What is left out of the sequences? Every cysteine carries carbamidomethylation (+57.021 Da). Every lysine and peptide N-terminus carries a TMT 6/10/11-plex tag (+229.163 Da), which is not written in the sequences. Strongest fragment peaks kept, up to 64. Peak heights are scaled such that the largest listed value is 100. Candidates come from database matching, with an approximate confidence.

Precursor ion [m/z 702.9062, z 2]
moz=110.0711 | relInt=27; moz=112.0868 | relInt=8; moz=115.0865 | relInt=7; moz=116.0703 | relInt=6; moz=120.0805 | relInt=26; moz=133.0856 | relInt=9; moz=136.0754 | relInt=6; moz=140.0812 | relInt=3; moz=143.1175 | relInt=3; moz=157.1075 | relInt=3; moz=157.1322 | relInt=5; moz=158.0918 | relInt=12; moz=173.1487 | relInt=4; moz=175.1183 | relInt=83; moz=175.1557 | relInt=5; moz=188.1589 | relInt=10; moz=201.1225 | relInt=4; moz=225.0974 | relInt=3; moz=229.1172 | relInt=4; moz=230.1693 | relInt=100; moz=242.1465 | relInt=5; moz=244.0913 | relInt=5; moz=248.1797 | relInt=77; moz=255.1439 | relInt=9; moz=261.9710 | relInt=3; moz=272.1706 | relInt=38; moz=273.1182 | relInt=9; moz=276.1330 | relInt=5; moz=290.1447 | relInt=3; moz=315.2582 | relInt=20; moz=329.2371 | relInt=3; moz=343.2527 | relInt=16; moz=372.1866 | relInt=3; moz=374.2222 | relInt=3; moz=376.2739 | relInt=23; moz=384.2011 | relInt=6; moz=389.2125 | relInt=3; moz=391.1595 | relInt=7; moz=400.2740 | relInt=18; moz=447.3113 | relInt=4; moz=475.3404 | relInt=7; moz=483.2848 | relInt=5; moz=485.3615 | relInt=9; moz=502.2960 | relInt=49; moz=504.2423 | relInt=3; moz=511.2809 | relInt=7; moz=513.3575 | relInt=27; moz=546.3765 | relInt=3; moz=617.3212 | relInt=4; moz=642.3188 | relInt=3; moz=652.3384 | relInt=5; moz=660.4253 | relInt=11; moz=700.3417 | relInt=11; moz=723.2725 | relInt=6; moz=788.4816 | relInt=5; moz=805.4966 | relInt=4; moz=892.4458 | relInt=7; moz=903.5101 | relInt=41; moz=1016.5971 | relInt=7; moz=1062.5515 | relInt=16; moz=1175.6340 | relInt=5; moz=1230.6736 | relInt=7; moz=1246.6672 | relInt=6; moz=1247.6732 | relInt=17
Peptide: IGIFQDLVDR (99%)
PTMs: only the fixed ones
Theoretical neutral mass: 1403.7976 Da
Precursor mass error: +0.2 ppm
Matched intensity: 60%
Backbone bonds with an ion: 9 of 9
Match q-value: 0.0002
Observed mass: 1403.798 Da
Identified fragments: 112.0868 imm. R-NH3, 120.0805 imm. F, 157.1075 y1-H2O, 158.0918 y1-NH3, 175.1183 y1, 201.1225 int. DL-CO, 229.1172 int. DL, 230.1693 tag ion, 244.0913 int. QD, 273.1182 y2-NH3, 276.1330 int. FQ, 290.1447 y2, 315.2582 a1, 343.2527 b1, 372.1866 y3-NH3, 389.2125 y3, 391.1595 int. FQD, 400.2740 b2, 485.3615 a3, 502.2960 y4, 504.2423 int. IFQD, 513.3575 b3, 617.3212 y5, 660.4253 b4, 788.4816 b5, 892.4458 y7, 903.5101 b6, 1016.5971 b7, 1062.5515 y9

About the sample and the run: The proteins had been digested by trypsin.